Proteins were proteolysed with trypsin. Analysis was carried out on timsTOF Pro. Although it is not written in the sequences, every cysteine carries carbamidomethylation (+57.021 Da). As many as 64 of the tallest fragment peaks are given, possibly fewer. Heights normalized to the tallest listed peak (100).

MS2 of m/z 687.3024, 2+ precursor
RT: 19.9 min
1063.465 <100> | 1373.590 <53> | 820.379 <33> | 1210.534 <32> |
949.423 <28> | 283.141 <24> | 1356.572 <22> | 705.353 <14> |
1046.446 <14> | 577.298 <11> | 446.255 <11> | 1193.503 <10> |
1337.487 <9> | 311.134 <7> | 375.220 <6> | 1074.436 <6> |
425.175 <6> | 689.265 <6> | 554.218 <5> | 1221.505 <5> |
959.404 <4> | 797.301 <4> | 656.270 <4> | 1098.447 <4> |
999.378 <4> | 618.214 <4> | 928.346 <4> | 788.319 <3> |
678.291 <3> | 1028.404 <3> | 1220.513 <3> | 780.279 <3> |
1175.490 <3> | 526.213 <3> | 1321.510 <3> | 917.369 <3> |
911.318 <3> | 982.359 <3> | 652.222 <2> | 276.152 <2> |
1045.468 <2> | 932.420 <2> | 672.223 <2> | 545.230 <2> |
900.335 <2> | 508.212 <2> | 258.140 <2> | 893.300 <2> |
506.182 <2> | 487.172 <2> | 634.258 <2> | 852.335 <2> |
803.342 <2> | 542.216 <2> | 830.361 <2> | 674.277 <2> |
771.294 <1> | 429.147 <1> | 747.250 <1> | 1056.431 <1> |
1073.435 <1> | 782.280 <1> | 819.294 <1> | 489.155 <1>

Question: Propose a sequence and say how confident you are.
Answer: YFNEDQMAVEK - 0.99

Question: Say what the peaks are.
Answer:
1063.465 y9
1373.590 precursor
820.379 y7
1210.534 y10
949.423 y8
283.141 a2
705.353 y6
1046.446 y9-NH3
577.298 y5
446.255 y4
1193.503 y10-NH3
311.134 b2
375.220 y3
425.175 b3
554.218 b4
797.301 b6
1098.447 b9
999.378 b8
928.346 b7
678.291 precursor-H2O^2+
780.279 b6-NH3
911.318 b7-NH3
982.359 b8-NH3
652.222 b5-NH3
276.152 y2
1045.468 y9-H2O
258.140 y2-H2O
506.182 int FNED
487.172 int NEDQ
803.342 y7-NH3

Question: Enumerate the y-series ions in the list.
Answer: y2, y3, y4, y5, y6, y7, y8, y9 and y10.